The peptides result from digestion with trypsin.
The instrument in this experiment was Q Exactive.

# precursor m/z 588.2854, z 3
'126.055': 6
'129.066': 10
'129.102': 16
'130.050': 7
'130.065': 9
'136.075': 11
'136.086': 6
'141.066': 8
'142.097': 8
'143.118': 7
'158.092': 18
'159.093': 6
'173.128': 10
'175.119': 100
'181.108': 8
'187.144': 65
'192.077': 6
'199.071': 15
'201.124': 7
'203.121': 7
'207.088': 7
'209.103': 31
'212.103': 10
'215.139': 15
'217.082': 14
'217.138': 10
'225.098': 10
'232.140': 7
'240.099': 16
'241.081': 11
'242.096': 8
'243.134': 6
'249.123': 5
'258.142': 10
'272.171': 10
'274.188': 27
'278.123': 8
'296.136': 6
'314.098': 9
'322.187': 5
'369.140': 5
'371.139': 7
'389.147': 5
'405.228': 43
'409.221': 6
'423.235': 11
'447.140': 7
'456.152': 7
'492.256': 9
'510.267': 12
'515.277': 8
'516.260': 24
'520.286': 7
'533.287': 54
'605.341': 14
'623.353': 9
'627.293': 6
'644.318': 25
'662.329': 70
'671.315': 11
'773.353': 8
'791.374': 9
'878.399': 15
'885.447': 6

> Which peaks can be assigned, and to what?
175.119 (y1), 274.188 (y2), 405.228 (y3), 203.121 (y3 2+), 533.287 (y4), 662.329 (y5), 791.374 (y6), 878.399 (y7), 627.293 (y10 2+), 215.139 (b2), 423.235 (b4), 510.267 (b5), 623.353 (b6), 885.447 (b8), 158.092 (y1-NH3), 515.277 (y4-H2O), 516.260 (y4-NH3), 644.318 (y5-H2O), 492.256 (b5-H2O), 605.341 (b6-H2O), 187.144 (a2), 173.128 (SL-CO internal), 181.108 (AH-CO internal), 199.071 (SE-H2O internal), 201.124 (SL internal), 207.088 (HS-H2O internal), 209.103 (AH internal), 217.082 (SE internal), 225.098 (HS internal), 278.123 (AHS-H2O internal), 296.136 (AHS internal), 322.187 (LAH internal), 371.139 (EQM-H2O internal), 389.147 (EQM internal), 409.221 (LAHS internal)

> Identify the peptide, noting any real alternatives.
TLAHSLFDSEEQMVR
Probability: 0.99

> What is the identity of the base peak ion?
Identity of m/z 175.119: y1 - the last residue (R), charge 1+.

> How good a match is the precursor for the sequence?
From the calculated m/z, 588.2858, an error of -0.7 ppm follows.

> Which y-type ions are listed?
y1, y2, y3, y4, y5, y6, y7 and y10.